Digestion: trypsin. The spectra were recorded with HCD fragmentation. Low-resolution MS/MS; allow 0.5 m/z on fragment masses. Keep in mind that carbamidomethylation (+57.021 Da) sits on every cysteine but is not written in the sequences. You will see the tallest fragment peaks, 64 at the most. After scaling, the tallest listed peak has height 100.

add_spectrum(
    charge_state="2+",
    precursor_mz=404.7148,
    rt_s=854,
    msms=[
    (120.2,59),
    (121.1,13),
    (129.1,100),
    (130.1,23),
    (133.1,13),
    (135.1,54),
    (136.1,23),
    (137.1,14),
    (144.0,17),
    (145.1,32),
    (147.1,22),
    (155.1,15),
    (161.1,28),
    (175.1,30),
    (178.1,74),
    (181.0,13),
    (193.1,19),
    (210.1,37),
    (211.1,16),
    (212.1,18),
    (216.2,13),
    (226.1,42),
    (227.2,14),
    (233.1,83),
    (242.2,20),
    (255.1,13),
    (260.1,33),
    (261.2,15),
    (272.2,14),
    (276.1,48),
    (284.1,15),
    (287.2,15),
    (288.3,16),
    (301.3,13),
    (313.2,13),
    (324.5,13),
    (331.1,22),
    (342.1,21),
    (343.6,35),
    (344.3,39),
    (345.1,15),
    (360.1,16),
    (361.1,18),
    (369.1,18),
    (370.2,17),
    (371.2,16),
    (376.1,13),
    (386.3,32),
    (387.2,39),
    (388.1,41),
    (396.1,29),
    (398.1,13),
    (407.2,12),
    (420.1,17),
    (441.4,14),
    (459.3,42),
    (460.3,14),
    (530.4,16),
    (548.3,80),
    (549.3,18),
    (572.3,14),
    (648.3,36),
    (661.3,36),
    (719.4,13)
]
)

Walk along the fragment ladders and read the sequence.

The 2+ precursor ion, m/z 404.7148, has neutral mass 807.415 Da.

y ladder, starting at 19.018 for water plus a proton, read from the C-terminus:
y2 161.1: +142.1 = a mass that would fit A + A
y3 276.1: +115.0 = D
y5 420.1: +144.0 = a gap that may be G + S (this step gives no order)
y6 548.3: +128.2 = K/Q
y7 661.3: +113.0 = L/I
Intact peptide (MH+) less the final y ion: 147.1 = F

Series: b; read from: N-terminus; start: a proton (1.007):
b? 648.3: +647.3 = residues left unassigned
b? 719.4: +71.1 = A
Going from the last b ion to the whole peptide (MH+ minus water): 71.0 = A

Putting the steps together: FL(K/Q)(144.0 Da)DAA. This is not a full sequence. Any L could be I.

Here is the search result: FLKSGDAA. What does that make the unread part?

Gap 144.0 -> SG (144.053)
The whole peptide comes to 807.413 Da, against 807.415 measured.

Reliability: very high, 98%
Matched peaks:
161.1: y2
233.1: a2
276.1: y3
420.1: y5
548.3: y6
549.3: y6 M+1
648.3: b6
661.3: y7
719.4: b7